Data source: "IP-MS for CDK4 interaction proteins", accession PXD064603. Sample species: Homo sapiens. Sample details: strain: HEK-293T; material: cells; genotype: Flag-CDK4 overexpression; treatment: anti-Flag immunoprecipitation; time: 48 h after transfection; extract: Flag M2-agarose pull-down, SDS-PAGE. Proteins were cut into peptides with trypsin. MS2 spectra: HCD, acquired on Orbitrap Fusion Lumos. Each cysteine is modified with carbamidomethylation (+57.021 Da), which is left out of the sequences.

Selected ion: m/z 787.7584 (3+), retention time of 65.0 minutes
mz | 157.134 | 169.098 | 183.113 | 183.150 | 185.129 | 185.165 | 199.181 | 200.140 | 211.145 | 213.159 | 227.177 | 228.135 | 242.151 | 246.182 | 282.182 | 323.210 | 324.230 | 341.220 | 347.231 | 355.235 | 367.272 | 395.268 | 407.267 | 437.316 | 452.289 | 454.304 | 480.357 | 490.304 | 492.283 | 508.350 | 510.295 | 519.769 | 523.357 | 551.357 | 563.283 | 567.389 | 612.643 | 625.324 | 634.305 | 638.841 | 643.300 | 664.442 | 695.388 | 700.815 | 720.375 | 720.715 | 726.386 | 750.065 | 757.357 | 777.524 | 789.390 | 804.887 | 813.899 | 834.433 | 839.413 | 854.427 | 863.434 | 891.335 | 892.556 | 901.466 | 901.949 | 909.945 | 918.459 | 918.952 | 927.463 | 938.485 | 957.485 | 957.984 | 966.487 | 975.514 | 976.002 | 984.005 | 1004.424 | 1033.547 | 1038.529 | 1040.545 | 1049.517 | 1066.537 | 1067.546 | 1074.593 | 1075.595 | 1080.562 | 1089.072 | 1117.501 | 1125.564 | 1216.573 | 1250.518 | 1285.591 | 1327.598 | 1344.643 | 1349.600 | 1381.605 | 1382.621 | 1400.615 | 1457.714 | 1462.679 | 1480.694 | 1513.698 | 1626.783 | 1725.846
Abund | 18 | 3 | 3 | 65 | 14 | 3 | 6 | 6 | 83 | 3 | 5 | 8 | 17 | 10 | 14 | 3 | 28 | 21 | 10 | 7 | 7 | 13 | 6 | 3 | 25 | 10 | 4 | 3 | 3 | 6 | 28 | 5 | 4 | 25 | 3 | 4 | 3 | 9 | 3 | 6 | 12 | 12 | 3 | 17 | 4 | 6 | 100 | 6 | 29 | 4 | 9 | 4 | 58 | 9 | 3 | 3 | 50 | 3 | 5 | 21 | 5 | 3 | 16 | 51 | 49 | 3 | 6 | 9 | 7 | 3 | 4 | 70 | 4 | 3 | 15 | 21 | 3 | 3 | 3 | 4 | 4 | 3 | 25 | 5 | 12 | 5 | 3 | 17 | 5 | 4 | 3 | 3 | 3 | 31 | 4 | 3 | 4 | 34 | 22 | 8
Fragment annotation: 157.134: a2; 169.098: AP internal; 183.150: PL-CO internal; 185.129: b2; 185.165: VI-CO internal; 199.181: LI-CO internal; 200.140: QV-CO internal; 211.145: PL internal; 213.159: VI internal; 227.177: LI internal; 228.135: QV internal; 242.151: IQ internal; 246.182: y2; 282.182: b3; 324.230: PLI internal; 341.220: IQV internal; 347.231: y3; 355.235: LIQ internal; 367.272: a4; 395.268: b4; 452.289: PLIQ internal; 454.304: LIQV internal; 480.357: a5; 492.283: y4-H2O; 508.350: b5; 510.295: y4; 519.769: y8²⁺; 551.357: PLIQV internal; 563.283: y9²⁺; 625.324: y5; 643.300: y10²⁺; 664.442: PLIQVI internal; 700.815: y11²⁺; 726.386: y18³⁺; 750.065: y19³⁺; 757.357: y12²⁺; 804.887: y13-H2O²⁺; 813.899: y13²⁺; 854.427: y14-H2O²⁺; 863.434: y14²⁺; 901.466: y7; 918.459: y15-H2O²⁺; 918.952: y15-NH3²⁺; 927.463: y15²⁺; 984.005: y16²⁺; 1038.529: y8; 1040.545: y17²⁺; 1080.562: y18-NH3²⁺; 1089.072: y18²⁺; 1125.564: y9; 1285.591: y10; 1382.621: y11-H2O; 1400.615: y11; 1513.698: y12; 1626.783: y13; 1725.846: y14
Proposed sequence: LAPLIQVILDCSHLYDYTVK
Assignment confidence: 0.99
Not ruled out: -
Modified residues: only the fixed ones; Calculated monoisotopic mass: 2360.2450 Da; Error: +3.5 ppm; Backbone bonds with an ion: 17 of 19; Protein's organism: Homo sapiens; Observed mass: 2360.253 Da; Order taken from the database: L14-Y15, V19-K20